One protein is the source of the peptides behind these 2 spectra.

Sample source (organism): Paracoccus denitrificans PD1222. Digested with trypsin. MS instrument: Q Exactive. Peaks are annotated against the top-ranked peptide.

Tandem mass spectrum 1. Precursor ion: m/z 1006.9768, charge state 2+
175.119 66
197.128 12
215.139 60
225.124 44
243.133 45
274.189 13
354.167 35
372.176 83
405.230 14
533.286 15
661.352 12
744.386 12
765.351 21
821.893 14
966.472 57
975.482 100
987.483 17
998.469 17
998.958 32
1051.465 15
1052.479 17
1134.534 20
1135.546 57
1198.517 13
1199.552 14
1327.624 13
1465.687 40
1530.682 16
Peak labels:
- 175.12: y(1) +R
- 274.19: y(2) +V
- 405.23: y(3) +M
- 533.29: y(4) +Q
- 661.35: y(6) +GA
- 1051.47: y(9) +ENM[Oxidation]
- 1198.52: y(10) +F
- 243.13: b(2) +EI
- 372.18: b(3) +E
- 744.39: y(7)-CH4SO
- 1134.53: y(10)-CH4SO
- 225.12: b(2)-H2O
- 354.17: b(3)-H2O
- 215.14: a(2)
- 998.47: precursor-NH3^2
Peptide matches:
#1 EIELSDKFENM[Oxidation]GAQMVR | 99%

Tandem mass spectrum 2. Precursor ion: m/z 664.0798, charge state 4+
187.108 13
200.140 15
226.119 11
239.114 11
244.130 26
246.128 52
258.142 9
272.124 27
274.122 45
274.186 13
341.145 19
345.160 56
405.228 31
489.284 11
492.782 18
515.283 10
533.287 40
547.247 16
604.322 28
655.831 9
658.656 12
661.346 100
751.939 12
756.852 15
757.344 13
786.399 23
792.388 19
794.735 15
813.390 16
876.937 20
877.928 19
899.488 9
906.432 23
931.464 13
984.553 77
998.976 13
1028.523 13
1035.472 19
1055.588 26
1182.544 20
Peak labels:
- 274.19: y(2) +VR
- 405.23: y(3) +M
- 533.29: y(4) +Q
- 604.32: y(5) +A
- 661.35: y(6) +G
- 792.39: y(7) +M
- 906.43: y(8) +N
- 1035.47: y(9) +E
- 1182.54: y(10) +F
- 655.83: y(11)^2 +K
- 756.85: y(13)^2 +SD
- 813.39: y(14)^2 +L
- 877.93: y(15)^2 +E
- 998.98: y(17)^2 +EI
- 794.74: y(21)^3
- 272.12: b(3) +DGV
- 786.40: b(8)
- 899.49: b(9) +I
- 1028.52: b(10) +E
- 931.46: b(17)^2
- 341.15: b(4)-H2O
- 244.13: a(3)
- 187.11: internal VS
- 200.14: internal AK
Peptide matches:
#1 DGVSVAKEIELSDKFENMGAQMVR | 99%

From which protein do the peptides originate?
Chaperonin GroEL (groEL1, A1B877).

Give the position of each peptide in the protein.
DGVSVAKEIELSDKFENMGAQMVR (52-75), EIELSDKFENMGAQMVR (59-75).

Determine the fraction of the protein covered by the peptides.
The coverage comes to 24 of 545 residues, or 4%.